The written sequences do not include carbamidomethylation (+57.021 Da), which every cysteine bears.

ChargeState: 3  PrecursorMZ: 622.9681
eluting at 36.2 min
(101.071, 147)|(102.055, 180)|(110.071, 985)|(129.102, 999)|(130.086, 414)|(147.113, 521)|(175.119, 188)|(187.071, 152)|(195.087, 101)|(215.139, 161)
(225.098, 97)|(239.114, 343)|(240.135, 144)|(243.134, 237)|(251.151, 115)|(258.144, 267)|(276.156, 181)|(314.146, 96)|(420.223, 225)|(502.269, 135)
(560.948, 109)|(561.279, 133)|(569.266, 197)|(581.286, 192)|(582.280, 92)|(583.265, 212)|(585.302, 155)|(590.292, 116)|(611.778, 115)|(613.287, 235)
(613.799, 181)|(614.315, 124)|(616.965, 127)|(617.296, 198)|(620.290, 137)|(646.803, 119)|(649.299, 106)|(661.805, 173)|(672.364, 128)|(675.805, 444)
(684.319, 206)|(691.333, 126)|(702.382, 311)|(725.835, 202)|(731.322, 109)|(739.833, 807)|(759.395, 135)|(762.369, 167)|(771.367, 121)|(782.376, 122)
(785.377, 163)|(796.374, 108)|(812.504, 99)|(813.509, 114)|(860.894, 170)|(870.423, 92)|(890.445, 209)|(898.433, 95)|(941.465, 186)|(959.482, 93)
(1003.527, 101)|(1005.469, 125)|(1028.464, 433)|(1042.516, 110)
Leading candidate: ADELRAEQDHGQQIEK (secure)
Calculated mass: 1865.8868 Da | Intensity explained: 62% | Cleavages seen: 11 of 15 | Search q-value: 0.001 | Precursor neutral mass: 1865.882 Da
Peak annotations:
- immonium Q, 101.071
- immonium E, 102.055
- immonium H, 110.071
- y1-H2O, 129.102
- y1-NH3, 130.086
- y1, 147.113
- b2, 187.071
- internal HG, 195.087
- internal EL-CO, 215.139
- internal EL, 243.134
- y2-H2O, 258.144
- y2, 276.156
- internal GQQ, 314.146
- y7^2+, 420.223
- y14^3+, 560.948
- y14^3+ M+1, 561.279
- b10^2+, 583.265
- b5, 585.302
- b11^2+, 611.778
- precursor-H2O^3+, 616.965
- precursor-NH3^3+, 617.296
- b12^2+, 675.805
- y6, 702.382
- b13-NH3^2+, 731.322
- b13^2+, 739.833
- b7, 785.377
- b14^2+, 796.374
- b15^2+, 860.894
- y15^2+, 898.433
- b9, 1028.464

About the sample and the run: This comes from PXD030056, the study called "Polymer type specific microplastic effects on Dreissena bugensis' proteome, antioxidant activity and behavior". The biological source of the sample is Dreissena rostriformis bugensis. Recorded for this sample: material: digestive gland. The peptides result from digestion with trypsin. Acquisition was done on Q Exactive HF-X.